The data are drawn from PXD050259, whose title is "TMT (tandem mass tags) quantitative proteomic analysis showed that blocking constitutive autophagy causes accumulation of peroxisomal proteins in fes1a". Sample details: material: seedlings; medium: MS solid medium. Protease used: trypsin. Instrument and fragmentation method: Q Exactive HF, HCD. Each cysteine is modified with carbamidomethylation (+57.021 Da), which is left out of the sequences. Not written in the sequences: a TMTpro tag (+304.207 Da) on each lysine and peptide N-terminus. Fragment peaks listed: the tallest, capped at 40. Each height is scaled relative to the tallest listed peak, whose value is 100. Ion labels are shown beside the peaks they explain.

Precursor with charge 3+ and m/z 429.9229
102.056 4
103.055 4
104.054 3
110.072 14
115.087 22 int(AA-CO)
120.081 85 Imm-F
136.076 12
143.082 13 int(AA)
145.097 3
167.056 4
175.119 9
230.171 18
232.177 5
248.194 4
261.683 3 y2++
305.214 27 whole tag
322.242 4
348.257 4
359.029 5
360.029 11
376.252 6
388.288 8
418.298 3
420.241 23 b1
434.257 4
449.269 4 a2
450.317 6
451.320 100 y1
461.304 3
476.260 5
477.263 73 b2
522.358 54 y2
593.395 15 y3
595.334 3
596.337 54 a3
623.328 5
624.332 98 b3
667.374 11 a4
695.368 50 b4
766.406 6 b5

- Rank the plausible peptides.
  {"DGFAAAK": "very strong"}

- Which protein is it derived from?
  Probable ribose-5-phosphate isomerase 3, chloroplastic (RPI3, Q9S726), residues 236 to 242 (other genes whose proteins hold it: 1).